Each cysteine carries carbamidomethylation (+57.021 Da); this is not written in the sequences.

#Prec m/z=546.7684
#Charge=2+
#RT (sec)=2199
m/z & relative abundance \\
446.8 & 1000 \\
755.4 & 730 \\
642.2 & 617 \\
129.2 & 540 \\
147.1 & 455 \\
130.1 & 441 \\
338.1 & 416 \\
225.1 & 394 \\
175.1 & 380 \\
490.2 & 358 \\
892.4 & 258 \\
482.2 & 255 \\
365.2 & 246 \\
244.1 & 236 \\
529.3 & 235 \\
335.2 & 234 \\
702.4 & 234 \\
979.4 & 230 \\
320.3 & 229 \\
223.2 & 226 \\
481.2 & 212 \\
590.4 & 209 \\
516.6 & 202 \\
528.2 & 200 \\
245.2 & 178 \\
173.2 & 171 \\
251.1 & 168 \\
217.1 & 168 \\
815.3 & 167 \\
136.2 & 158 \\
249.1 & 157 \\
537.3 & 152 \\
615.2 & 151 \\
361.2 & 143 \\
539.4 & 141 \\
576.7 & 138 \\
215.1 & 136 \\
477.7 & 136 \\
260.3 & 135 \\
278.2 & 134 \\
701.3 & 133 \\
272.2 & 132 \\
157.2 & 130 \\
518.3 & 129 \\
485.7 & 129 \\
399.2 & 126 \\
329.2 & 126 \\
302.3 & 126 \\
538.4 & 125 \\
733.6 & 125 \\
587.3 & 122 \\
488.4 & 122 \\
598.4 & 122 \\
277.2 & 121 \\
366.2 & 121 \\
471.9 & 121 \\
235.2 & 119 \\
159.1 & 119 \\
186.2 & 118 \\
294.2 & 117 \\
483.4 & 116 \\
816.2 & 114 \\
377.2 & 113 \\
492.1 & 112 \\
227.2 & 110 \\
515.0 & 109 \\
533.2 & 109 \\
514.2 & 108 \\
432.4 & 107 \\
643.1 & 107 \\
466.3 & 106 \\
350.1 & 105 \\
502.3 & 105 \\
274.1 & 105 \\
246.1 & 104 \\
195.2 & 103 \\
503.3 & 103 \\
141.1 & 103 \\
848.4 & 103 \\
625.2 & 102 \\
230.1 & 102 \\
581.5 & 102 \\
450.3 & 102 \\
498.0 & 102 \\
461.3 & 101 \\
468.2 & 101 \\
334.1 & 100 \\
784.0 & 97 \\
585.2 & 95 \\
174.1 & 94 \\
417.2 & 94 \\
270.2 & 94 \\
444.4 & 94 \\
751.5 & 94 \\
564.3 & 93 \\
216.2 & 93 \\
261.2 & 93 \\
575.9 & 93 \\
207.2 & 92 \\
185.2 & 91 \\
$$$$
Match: ISHICFGMK (near certain)
PTMs: only the fixed ones | Formula: C48H77N13O12S2 | Monoisotopic mass: 1091.5256 Da | Error: -3.1 ppm | Matched intensity: 33% | Bonds covered: 8 of 8 | From protein: DNA-directed RNA polymerase III subunit RPC1 (POLR3A, O14802) | Measured neutral mass: 1091.522 Da | Order not shown by the fragments: none
Fragment assignments: 129.2 = y1-H2O, 147.1 = y1, 278.2 = y2, 335.2 = y3, 338.1 = b3, 446.8 = y7++, 482.2 = y4, 490.2 = y8++, 625.2 = y5-NH3, 642.2 = y5, 643.1 = y5 isotope, 755.4 = y6, 815.3 = b7, 816.2 = b7 isotope, 892.4 = y7, 979.4 = y8

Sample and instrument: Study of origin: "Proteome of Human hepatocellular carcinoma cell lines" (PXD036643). The analysed material came from Homo sapiens. Proteomic profiling of nine commonly used hepatocellular carcinoma cell lines, with each cell line's digest fractionated by high-pH reversed-phase chromatography into six fractions and analysed by data-dependent LC-MS/MS. The aim is a proteome overview of the cell lines and a spectral library for DIA quantification. The runs here are the six fractions of one replicate of the HCCLM3 cell line. Conditions of this sample: run type: fraction series; strain: HCCLM3; material: cultured cells; health: hepatocellular carcinoma; medium: DMEM with 10% fetal bovine serum; extract: whole-cell lysate tryptic peptides, high-pH reversed-phase fractionated; fraction: 6. Digestion: trypsin. Mass spectrometer Q Exactive HF, fragmentation HCD. Fragment m/z values are accurate only to about 0.5.